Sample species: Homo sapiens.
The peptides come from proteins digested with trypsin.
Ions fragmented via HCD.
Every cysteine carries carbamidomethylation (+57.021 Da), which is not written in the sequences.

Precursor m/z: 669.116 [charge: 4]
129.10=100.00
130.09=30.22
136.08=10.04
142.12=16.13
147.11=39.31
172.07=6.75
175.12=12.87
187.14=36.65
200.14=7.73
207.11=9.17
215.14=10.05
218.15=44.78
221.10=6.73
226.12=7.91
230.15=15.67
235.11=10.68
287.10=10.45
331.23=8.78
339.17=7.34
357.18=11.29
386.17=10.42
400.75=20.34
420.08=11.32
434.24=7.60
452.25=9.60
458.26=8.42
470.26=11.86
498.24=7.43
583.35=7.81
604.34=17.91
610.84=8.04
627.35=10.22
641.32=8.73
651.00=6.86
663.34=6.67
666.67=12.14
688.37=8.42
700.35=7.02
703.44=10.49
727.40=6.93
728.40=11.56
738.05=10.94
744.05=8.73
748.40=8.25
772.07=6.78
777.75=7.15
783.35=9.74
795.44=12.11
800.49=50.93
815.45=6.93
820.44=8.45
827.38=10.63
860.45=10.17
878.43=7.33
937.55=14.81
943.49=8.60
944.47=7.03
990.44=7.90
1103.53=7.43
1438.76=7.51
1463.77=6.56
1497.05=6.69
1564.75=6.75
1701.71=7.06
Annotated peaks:
m/z 129.10: y1-H2O
m/z 130.09: y1-NH3
m/z 147.11: y1
m/z 172.07: int GN
m/z 187.14: a2
m/z 200.14: y2-H2O
m/z 215.14: b2
m/z 218.15: y2
m/z 230.15: int TK
m/z 287.10: int DGN
m/z 331.23: y3
m/z 357.18: int PTAS
m/z 386.17: int DGNV
m/z 400.75: y8++
m/z 458.26: b4
m/z 470.26: int PTASL
m/z 583.35: int PTASLI
m/z 610.84: b11++
m/z 703.44: y7
m/z 727.40: y13++
m/z 728.40: b7
m/z 744.05: b20+++
m/z 777.75: y21+++
m/z 800.49: y8
m/z 820.44: y22+++
m/z 860.45: y15++
m/z 937.55: y9
Likeliest peptide: LTKDGNVLLHEM[Oxidation]QIQHPTASLIAK
Reliability: 0.99
Mods: oxidation on M12 | Chemical formula: C117H197N33O36S | Explained intensity: 61% | Backbone bonds with an ion: 13 of 23 | Source protein: T-complex protein 1 subunit zeta (CCT6A, P40227) | Protein's organism: Homo sapiens | Residues the ladder does not order: L1-T2, G5-V7, H10-E11, M12-Q15, T18-S20